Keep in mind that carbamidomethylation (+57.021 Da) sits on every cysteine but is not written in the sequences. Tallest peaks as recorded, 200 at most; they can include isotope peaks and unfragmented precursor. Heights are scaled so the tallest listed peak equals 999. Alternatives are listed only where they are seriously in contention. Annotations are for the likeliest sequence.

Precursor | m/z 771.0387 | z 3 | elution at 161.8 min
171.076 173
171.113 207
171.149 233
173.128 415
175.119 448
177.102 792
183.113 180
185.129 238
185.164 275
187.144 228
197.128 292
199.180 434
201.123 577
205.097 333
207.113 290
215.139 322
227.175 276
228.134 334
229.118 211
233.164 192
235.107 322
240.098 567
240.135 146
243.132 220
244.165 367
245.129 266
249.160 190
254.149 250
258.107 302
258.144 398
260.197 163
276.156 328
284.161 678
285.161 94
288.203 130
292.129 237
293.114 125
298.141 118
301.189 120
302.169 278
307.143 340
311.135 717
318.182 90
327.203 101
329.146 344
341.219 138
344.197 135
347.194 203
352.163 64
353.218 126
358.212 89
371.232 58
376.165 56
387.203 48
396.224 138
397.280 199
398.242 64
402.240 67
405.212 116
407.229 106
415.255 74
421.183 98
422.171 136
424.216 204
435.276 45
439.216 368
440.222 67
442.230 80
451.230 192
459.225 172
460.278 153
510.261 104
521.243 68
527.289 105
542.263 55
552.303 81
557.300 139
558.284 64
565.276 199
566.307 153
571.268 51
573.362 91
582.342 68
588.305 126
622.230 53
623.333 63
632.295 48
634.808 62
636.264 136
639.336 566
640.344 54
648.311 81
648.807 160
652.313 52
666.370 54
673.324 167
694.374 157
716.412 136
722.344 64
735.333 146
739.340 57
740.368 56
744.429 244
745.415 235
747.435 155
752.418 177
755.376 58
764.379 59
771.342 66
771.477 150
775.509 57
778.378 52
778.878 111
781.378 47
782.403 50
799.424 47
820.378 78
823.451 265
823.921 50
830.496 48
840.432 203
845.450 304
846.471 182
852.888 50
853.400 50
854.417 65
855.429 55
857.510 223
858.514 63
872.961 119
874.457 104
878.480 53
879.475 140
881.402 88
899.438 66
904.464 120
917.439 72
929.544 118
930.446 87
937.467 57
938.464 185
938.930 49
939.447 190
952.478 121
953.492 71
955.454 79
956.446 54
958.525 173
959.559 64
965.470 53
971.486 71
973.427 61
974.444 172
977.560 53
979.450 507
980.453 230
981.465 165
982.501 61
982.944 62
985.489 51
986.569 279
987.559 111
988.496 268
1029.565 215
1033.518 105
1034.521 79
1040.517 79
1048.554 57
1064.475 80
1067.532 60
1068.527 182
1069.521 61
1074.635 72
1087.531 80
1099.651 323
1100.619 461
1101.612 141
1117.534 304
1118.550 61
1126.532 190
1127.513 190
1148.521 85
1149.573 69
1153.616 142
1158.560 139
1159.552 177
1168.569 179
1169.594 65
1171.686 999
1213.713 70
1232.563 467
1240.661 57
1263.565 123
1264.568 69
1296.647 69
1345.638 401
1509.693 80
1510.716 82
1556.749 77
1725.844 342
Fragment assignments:
276.156 y2 +EK
439.216 y3 +Y
552.303 y4 +L
639.336 y5 +S
752.418 y6 +I
823.451 y7 +A
952.478 y8 +E
1067.532 y9 +D
1168.569 y10 +T
1296.647 y11 +K
778.378 y14(2+) +GSD
1725.844 y16 +GL
205.097 b2 +GF
352.163 b3 +F
258.144 y2-H2O
854.417 y16-H2O(2+)
971.486 y18-H2O(2+)
1118.550 y20-H2O(2+)
421.183 b4-H2O
1126.532 b11-NH3
177.102 a2
440.222 y3 M+1
640.344 y5 M+1
Peptide matches:
#1 GFFSFGLGSDKTDEAISLYEK, 90%
Mods: none; Formula: C106H155N23O35; Calculated mass: 2310.1056 Da; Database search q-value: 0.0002; Organism: Schistosoma mansoni; Precursor neutral mass: 2310.094 Da; Stretches of unproven order: G1-F2, S4-F5, G6-L7, G8-D10, E20-K21

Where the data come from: Sampled organism(s): Schistosoma mansoni. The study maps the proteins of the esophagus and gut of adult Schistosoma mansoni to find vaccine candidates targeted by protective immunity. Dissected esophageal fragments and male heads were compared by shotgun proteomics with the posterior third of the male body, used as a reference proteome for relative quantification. Sample details: material: male head; time: adult, 45 days after mouse infection; sex: male. The proteins had been digested by trypsin.